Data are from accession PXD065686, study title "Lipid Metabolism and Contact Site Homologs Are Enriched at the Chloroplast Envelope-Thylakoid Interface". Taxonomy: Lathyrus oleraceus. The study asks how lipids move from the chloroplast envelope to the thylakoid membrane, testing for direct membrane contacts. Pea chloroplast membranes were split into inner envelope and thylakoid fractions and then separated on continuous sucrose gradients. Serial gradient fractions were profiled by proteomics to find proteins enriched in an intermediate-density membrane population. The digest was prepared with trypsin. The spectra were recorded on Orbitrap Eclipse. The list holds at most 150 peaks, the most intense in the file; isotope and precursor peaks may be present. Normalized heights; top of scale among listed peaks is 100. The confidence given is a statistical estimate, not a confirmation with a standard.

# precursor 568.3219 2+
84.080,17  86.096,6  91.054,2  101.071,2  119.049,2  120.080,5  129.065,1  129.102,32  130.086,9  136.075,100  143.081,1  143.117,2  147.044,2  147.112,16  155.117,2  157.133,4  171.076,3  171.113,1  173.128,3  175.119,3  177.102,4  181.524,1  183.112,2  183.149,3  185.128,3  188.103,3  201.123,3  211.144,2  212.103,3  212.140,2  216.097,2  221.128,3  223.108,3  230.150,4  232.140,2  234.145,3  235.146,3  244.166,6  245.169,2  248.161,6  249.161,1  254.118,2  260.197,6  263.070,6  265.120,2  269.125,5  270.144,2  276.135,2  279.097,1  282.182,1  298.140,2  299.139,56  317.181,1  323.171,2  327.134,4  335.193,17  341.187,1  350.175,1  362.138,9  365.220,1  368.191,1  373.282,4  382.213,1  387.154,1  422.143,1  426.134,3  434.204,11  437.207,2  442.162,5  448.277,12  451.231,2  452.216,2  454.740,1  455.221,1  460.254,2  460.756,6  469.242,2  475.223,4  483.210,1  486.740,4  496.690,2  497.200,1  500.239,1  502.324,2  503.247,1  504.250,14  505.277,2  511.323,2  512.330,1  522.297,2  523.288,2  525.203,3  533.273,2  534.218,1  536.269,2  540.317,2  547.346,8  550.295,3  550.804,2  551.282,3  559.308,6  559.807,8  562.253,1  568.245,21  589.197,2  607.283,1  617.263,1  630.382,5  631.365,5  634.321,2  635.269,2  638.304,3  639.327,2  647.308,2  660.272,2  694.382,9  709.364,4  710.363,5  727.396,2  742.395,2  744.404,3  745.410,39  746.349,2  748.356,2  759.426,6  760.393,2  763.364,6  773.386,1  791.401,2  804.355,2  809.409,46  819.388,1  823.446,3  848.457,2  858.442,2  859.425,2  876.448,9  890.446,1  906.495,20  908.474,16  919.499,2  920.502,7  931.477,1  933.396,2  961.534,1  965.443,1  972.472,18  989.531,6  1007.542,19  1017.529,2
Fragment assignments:
* 84.080 = K-17 immonium
* 86.096 = L/I immonium
* 101.071 = Q immonium
* 120.080 = F immonium
* 129.102 = y1-18
* 130.086 = y1-17
* 147.112 = y1
* 212.140 = b2-18
* 230.150 = b2
* 260.197 = y2
* 373.282 = y3
* 387.154 = int. QEE
* 500.239 = int. QEEL
* 502.324 = y4
* 505.277 = b4
* 534.218 = int. FQEE
* 559.807 = prec-17^2+
* 631.365 = y5
* 634.321 = b5
* 742.395 = y6-17
* 759.426 = y6
* 763.364 = b6
* 848.457 = a7
* 858.442 = b7-18
* 859.425 = b7-17
* 876.448 = b7
* 906.495 = y7
* 961.534 = a8
* 989.531 = b8
* 1007.542 = y8
Potential peptides:
#1 KTFQEELLK (0.99)
PTMs: none
Explained intensity: 24%
Bonds covered: 8 of 8
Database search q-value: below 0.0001
Source protein: Long chain acyl-CoA synthetase 9 (KIW84_061175, A0A9D5A3T3)
Stretches of unproven order: none
Probably co-isolated: YYDM[+15.9949]VLSTK/2 at m/z 568.27, with y2 248.161, b2 327.134, y3 335.193, b3 442.162, y4 448.277, y5 547.346, b4 589.197, y6 694.382, y7 809.409, y8 972.472